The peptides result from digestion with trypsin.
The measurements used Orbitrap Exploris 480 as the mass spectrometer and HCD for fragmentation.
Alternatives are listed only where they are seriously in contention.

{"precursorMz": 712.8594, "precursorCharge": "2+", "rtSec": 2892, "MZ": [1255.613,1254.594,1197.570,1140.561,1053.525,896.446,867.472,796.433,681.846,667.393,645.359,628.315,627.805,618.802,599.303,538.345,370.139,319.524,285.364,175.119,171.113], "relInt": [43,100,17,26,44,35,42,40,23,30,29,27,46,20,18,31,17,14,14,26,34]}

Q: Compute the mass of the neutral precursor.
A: 1423.704 Da, from (m/z − 1.00728) × 2.

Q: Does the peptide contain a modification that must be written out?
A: No, nothing to report.

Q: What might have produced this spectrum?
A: AVGGSGEAEEHLIR (0.99)

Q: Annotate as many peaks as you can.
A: b2 171.113 | y1 175.119 | y4 538.345 | y11^2+ 599.303 | y12-18^2+ 618.802 | y12^2+ 627.805 | y5 667.393 | y6 796.433 | y7 867.472 | y9 1053.525 | y10 1140.561 | y11 1197.570 | y12 1254.594

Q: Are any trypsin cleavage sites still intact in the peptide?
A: No.

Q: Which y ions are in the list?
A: y1, y4, y5, y6, y7, y9, y10, y11 and y12.

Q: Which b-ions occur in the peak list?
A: b2.